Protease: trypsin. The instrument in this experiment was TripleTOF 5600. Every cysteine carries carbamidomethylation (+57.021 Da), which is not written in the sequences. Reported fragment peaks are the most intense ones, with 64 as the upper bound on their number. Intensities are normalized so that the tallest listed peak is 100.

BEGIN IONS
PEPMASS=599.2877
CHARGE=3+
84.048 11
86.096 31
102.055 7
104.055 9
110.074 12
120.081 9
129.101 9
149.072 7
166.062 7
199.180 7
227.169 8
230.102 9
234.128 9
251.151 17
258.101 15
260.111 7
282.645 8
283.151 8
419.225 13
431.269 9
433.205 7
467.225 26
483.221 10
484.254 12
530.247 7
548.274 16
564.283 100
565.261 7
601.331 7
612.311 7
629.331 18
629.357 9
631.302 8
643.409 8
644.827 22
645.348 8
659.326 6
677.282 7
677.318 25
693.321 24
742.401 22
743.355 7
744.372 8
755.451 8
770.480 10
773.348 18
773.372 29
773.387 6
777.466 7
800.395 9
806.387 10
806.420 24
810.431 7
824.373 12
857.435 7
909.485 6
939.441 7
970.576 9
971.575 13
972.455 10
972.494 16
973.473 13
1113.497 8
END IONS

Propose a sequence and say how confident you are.
TRLEELDDFEEGSQK
Est. probability: 0.99
Other candidates: n/a

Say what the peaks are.
- 86.096: immonium L/I
- 102.055: immonium E
- 120.081: immonium F
- 129.101: y1-H2O+
- 419.225: y4+
- 530.247: y5-H2O+
- 548.274: y5+
- 601.331: a5+
- 612.311: b5-NH3+
- 629.331: b5+
- 677.318: y6+
- 742.401: b6+
- 824.373: y7+
- 857.435: b7+
- 972.455: b8+